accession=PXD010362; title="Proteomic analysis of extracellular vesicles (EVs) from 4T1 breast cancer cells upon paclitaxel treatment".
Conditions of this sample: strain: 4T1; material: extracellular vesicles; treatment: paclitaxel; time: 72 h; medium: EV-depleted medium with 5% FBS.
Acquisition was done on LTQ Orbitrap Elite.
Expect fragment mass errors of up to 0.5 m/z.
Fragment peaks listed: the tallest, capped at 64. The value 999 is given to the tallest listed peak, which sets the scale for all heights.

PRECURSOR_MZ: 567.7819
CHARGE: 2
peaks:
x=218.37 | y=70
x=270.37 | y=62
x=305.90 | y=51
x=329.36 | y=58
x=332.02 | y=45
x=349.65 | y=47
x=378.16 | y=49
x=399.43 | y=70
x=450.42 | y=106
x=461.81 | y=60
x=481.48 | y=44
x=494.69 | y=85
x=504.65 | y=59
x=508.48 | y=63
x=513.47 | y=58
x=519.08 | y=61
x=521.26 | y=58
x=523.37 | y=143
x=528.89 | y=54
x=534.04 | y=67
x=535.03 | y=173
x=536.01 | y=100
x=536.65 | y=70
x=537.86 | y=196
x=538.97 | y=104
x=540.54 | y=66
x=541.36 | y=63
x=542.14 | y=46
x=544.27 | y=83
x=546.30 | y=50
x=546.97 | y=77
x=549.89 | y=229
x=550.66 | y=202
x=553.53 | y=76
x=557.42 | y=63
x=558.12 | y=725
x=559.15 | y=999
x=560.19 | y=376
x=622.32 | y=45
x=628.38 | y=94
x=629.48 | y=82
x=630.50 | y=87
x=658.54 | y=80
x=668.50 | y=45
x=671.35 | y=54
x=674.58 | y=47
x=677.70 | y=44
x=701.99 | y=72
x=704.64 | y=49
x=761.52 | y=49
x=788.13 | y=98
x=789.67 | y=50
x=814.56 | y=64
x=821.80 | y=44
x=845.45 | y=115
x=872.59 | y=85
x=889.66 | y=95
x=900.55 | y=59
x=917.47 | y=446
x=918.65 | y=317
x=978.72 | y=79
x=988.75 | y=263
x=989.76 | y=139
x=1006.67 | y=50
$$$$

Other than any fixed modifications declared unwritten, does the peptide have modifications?
Yes, it has carbamidomethylation on C7.

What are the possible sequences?
RPLSSSC(+57.02)EAK
ID confidence: confident

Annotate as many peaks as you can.
y2+ +AK = 218.37, b6+ = 628.38, b8+ +C(+57.02)E = 917.47, b5-H2O+ = 523.37, b8-NH3+ = 900.55, parent-H2O++ = 559.15, b8+ isotope = 918.65

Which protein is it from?
Phosphatase and actin regulator 4 (Phactr4, Q501J7), residues 171 to 180.

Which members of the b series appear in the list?
b6 and b8.

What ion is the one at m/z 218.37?
At m/z 218.37 the ion is y2+, which denotes the last 2 residues (AK), charge 1+.

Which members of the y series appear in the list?
y2.